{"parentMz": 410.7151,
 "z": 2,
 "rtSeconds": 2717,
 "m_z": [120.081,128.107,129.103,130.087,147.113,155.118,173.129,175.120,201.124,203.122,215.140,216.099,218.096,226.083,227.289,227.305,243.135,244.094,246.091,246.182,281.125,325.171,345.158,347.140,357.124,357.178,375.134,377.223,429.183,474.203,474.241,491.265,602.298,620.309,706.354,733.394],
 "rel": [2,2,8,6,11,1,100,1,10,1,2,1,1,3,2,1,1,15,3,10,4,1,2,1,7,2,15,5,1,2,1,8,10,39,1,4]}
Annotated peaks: 147.113 = y1 +K | 246.182 = y2 +V | 377.223 = y3 +M | 491.265 = y4 +N | 620.309 = y5 +E | 733.394 = y6 +L | 201.124 = b2 +SL | 129.103 = y1-H2O | 130.087 = y1-NH3 | 474.241 = y4-NH3 | 602.298 = y5-H2O | 173.129 = a2 | 215.140 = int(LE-CO) | 216.099 = int(EN-CO) | 218.096 = int(NM-CO) | 226.083 = int(EN-H2O) | 243.135 = int(LE) | 244.094 = int(EN) | 246.091 = int(NM) | 345.158 = int(NMV) | 357.124 = int(ENM-H2O) | 357.178 = int(LEN) | 375.134 = int(ENM) | 474.203 = int(ENMV)
Top candidate: SLENMVK (firm)
Elemental formula: C34H61N9O12S | Mass error: -0.5 ppm | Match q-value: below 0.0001 | Neutral mass: 819.416 Da

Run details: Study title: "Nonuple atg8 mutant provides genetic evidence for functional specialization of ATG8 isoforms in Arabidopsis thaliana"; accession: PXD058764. The specimen is from Arabidopsis thaliana. The study tests whether the nine ATG8 isoforms of Arabidopsis thaliana have specialised functions, using a nonuple atg8 mutant complemented with single isoforms. Proximity labelling proteomics (TurboID fused to ATG8A or ATG8H, with TurboID alone as control) in seedlings under nitrogen starvation or control medium identifies isoform-specific interactors. Experimental condition: strain: Col-0; material: seedlings, 7-day-old; extract: streptavidin pull-down of biotinylated proteins, on-bead trypsin digest. Proteolysis: trypsin. Note that the data were acquired on Orbitrap Exploris 480 with HCD fragmentation.